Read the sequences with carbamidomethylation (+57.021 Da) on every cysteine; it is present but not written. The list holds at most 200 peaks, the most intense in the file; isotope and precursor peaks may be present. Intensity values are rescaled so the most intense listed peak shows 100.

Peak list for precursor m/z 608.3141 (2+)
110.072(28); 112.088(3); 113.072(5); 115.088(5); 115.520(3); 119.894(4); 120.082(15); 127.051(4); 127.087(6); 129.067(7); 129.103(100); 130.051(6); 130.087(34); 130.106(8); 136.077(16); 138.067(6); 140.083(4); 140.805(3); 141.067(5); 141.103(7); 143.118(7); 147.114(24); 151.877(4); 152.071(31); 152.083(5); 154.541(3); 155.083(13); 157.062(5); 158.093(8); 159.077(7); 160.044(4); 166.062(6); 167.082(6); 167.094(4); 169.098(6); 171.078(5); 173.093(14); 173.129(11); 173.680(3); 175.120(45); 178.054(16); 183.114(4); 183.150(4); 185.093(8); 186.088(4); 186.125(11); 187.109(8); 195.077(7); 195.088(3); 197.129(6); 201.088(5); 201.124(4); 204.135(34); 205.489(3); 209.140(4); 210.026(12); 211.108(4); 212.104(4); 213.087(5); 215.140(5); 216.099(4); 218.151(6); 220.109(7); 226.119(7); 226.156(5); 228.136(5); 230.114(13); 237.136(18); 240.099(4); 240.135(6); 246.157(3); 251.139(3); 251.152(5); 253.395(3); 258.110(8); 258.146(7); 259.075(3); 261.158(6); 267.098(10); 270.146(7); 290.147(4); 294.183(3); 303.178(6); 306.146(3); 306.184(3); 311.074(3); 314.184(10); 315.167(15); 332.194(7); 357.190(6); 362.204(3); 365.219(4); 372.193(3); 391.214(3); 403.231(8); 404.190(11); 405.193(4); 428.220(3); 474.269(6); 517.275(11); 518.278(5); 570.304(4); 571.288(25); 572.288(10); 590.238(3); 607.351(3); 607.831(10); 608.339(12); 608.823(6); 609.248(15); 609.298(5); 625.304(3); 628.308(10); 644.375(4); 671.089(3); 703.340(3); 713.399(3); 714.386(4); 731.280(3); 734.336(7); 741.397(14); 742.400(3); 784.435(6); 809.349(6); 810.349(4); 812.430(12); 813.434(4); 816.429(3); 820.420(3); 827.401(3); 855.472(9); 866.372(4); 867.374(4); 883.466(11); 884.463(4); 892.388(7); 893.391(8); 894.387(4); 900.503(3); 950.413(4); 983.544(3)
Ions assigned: nothing assigned
Match: no peptide assigned
Neutral mass: 1214.614 Da

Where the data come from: Source species: Homo sapiens. Sample details: material: post-mortem brain sections (striatum and midbrain, pooled); extract: streptavidin bead capture of BAR-biotinylated proteins. Enzymatic digestion was performed using trypsin. Spectra from Orbitrap Fusion, fragmentation method HCD.